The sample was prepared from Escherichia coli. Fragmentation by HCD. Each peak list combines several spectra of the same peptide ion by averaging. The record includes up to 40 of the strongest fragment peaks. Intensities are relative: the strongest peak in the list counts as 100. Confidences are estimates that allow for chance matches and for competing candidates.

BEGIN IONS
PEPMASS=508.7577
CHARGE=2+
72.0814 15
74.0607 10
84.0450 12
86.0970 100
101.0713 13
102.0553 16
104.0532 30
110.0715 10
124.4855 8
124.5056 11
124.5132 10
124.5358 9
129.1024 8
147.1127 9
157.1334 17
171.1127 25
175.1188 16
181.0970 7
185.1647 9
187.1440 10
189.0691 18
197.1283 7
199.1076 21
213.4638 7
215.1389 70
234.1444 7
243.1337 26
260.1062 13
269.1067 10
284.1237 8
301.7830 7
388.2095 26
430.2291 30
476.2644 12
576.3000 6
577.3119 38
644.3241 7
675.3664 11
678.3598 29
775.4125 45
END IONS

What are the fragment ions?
[(147.11, "y1 +K"), (430.23, "y4 +PAD"), (644.32, "y6 +DV"), (189.07, "b2 +MG"), (260.11, "b3 +A"), (129.10, "y1-H2O"), (284.12, "int PAD"), (72.08, "immonium V"), (86.10, "immonium L/I"), (104.05, "immonium M")]

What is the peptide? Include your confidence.
MGAIDVPADK - 99%